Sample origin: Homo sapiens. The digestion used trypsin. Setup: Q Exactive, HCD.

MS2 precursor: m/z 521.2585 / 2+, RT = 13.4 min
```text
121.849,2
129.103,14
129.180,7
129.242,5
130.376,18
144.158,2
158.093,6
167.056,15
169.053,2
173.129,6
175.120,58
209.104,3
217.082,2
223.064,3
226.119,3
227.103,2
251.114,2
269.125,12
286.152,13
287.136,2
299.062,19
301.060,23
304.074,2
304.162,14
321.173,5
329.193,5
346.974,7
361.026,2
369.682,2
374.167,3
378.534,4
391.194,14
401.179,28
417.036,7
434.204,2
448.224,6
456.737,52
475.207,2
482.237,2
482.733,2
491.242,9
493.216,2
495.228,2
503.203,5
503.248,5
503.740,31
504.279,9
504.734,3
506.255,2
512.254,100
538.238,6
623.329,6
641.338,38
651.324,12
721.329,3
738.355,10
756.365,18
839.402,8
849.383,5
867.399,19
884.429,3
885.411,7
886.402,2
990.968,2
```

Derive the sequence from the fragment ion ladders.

Precursor m/z = 521.2585, charge = 2+, neutral mass = 1040.502 Da.

From the C-terminus, the y series, with water plus one proton (19.018) as its origin:
y1 175.120: +156.102 = R
y2 304.162: +129.042 = E
y3 391.194: +87.032 = S
y4 504.279: +113.085 = L/I
y5 641.338: +137.059 = H
y6 756.365: +115.027 = D
The whole peptide (MH+) lies 285.14 above the last y ion, matching a gap, perhaps E + R, or V + W

Starting from a proton (1.007), the b series reads from the N-terminus:
b2 286.152: +285.145 = a gap, perhaps E + R, or V + W
b3 401.179: +115.027 = D
b4 538.238: +137.059 = H
b5 651.324: +113.086 = L/I
b6 738.355: +87.031 = S
b7 867.399: +129.044 = E
Subtracting water and the last b ion from MH+: 156.10 = R

These steps get as far as {285.145}DHLSER, leaving the gaps open. Read L as L or I.

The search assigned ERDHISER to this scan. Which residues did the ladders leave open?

285.145 = ER (calculated 285.144)
The peptide's calculated mass is 1040.500 Da.

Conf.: confident
Labelled peaks:
  158.093 y1-NH3
  175.120 y1
  217.082 int SE
  269.125 b2-NH3
  286.152 b2
  287.136 y2-NH3
  304.162 y2
  321.173 y5²⁺
  369.682 b6²⁺
  374.167 y3-NH3
  391.194 y3
  401.179 b3
  434.204 b7²⁺
  448.224 y7-NH3²⁺
  456.737 y7²⁺
  504.279 y4
  512.254 precursor-H2O²⁺
  538.238 b4
  623.329 y5-H2O
  641.338 y5
  651.324 b5
  721.329 b6-NH3
  738.355 b6
  756.365 y6
  839.402 a7
  849.383 b7-H2O
  867.399 b7